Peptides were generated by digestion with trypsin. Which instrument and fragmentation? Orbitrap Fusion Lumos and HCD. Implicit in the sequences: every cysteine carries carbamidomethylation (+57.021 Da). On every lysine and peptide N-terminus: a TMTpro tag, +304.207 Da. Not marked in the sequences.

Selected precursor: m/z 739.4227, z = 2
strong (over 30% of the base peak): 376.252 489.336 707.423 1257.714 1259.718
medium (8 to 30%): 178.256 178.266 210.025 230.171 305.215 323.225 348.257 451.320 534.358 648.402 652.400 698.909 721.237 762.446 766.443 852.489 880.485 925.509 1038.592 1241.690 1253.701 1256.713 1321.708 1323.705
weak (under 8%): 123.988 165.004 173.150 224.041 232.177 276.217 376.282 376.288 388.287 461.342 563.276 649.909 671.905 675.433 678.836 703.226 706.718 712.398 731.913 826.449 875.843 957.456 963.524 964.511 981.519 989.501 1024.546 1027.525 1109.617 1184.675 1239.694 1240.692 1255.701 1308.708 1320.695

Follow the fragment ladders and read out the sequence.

Taking the precursor at m/z 739.4227 with its charge of 2+, we get a neutral mass of 1476.831 Da.

y ladder (C-terminus first), start = water + proton (19.018):
y1 451.320: +432.302 = K(+304.21)
y3 712.398: +261.078 = perhaps C(+57.02) + T, or M(+15.99) + N (order unknown)
y4 826.449: +114.051 = N
y5 989.501: +163.052 = Y
From: last y ion; to: whole peptide (MH+); difference: 488.34 = perhaps A + L/I, after taking off the terminal +304.21 (order unknown)

b-ion series, N-terminus onward, starting at 1.007 (a proton):
b1 376.252: +375.245 = A with the terminal +304.21
b2 489.336: +113.084 = L/I
b3 652.400: +163.064 = Y
b4 766.443: +114.043 = N
b5 880.485: +114.042 = N
b6 1027.525: +147.040 = M(+15.99)
MH+ less water exceeds the last b ion by 432.30, corresponding to K(+304.21)

AIYNNM(ox)K matches; calculated mass 1476.826 Da. The mass differences alone cannot distinguish L from I.

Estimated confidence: 99%
Fragment annotation: 707.423 [precursor-CH4SO++], 376.252 [b1], 489.336 [b2], 305.215 [tag ion], 451.320 [y1], 652.400 [b3], 348.257 [a1], 925.509 [y5-CH4SO], 762.446 [y4-CH4SO], 880.485 [b5], 766.443 [b4], 648.402 [y3-CH4SO], 852.489 [a5], 534.358 [y2-CH4SO], 1038.592 [y6-CH4SO], 461.342 [a2], 963.524 [b6-CH4SO], 989.501 [y5], 712.398 [y3], 826.449 [y4], 1027.525 [b6]